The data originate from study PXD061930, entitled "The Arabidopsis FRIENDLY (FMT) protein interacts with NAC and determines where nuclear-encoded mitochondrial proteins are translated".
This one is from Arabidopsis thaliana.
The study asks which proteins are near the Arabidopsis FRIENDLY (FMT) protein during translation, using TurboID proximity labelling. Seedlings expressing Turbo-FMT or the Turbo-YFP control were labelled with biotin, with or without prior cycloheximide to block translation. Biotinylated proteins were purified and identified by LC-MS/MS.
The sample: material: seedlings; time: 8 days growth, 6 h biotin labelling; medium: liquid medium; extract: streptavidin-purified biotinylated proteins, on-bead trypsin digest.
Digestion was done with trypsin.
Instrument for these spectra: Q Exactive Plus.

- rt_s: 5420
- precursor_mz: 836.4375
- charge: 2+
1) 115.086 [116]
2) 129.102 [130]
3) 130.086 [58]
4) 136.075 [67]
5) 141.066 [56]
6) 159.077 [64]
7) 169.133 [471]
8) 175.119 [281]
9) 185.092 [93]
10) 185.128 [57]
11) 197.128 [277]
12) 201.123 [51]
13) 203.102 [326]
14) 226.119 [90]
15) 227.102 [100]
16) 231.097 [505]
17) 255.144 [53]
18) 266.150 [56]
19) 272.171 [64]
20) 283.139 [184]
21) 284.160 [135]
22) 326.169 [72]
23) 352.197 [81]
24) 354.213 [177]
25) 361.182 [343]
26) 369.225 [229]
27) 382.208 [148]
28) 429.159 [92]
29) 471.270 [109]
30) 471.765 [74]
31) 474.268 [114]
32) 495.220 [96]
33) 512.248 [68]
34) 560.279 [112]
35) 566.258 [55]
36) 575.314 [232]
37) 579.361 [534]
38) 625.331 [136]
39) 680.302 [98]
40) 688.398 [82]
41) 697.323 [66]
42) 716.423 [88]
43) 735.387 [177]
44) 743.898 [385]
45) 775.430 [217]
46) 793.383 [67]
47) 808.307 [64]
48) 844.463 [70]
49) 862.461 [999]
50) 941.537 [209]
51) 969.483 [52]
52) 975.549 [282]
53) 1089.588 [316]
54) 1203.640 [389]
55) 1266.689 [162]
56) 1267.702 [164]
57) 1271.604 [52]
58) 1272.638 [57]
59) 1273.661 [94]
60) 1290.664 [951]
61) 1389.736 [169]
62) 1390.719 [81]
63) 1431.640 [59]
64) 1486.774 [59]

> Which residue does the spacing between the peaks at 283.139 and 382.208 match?
For a gap of 99.069, the match is valine (V), with residue mass 99.068.

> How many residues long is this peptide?
The peptide is 17 residues long.

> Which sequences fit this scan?
* GGAPVSNNISSLTIGER - almost certain, 99%

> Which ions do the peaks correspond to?
169.133: internal PV-CO
175.119: y1
197.128: internal PV
201.123: internal IS
226.119: internal GAP
255.144: a4
266.150: internal PVS-H2O
283.139: b4
284.160: internal PVS
354.213: a5
361.182: y3
382.208: b5
474.268: y4
512.248: internal PVSNN
566.258: b7-NH3
575.314: y5
625.331: internal PVSNNI
680.302: b8-NH3
688.398: y6
697.323: b8
735.387: y14-NH3^2
743.898: y14^2
775.430: y7
793.383: b9-NH3
862.461: y8
975.549: y9
1089.588: y10
1203.640: y11
1290.664: y12
1389.736: y13
1486.774: y14